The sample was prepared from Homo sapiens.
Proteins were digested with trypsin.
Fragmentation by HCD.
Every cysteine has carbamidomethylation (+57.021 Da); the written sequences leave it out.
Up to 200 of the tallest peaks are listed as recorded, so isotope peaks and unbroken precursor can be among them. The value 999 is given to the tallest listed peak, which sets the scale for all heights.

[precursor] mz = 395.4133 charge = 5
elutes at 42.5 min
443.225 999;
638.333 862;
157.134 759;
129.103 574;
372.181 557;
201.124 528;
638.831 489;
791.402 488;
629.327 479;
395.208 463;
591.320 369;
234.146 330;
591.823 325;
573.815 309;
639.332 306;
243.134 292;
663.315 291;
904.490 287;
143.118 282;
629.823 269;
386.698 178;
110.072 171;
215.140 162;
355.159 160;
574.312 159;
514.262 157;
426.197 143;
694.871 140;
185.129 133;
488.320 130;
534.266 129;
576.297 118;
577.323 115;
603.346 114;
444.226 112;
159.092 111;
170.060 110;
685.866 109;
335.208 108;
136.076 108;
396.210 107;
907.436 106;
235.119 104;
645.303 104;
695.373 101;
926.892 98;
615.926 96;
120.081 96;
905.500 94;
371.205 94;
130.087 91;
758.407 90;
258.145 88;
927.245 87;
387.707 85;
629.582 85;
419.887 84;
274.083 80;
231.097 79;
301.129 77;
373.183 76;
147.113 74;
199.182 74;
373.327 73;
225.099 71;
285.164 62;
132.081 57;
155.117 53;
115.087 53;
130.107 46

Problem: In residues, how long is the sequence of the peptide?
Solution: Its length is 17 residues.

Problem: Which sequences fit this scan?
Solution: KENAAALEELLKEYHSK
Estimated probability: 99%

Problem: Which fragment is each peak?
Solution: 110.072 (imm. H), 129.103 (y1-H2O), 130.087 (y1-NH3), 130.107 (y1-H2O 13C), 136.076 (imm. Y), 147.113 (y1), 157.134 (AL-CO internal), 185.129 (AL internal), 215.140 (LE-CO internal), 225.099 (HS internal), 234.146 (y2), 243.134 (LE internal), 258.145 (b2), 301.129 (YH internal), 355.159 (b3-NH3), 371.205 (y3), 372.181 (b3), 373.183 (b3 13C), 426.197 (b4-NH3), 443.225 (b4), 444.226 (b4 13C), 514.262 (b5), 534.266 (y4), 573.815 (y9++), 574.312 (y9++ 13C), 629.327 (y10-H2O++), 638.333 (y10++), 638.831 (y10++ 13C), 639.332 (y10++ 13C2), 645.303 (y5-H2O), 663.315 (y5), 685.866 (y11-H2O++), 694.871 (y11++), 695.373 (y11++ 13C), 791.402 (y6), 904.490 (y7), 905.500 (y7 13C)

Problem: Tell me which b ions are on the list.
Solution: b2, b3, b4 and b5.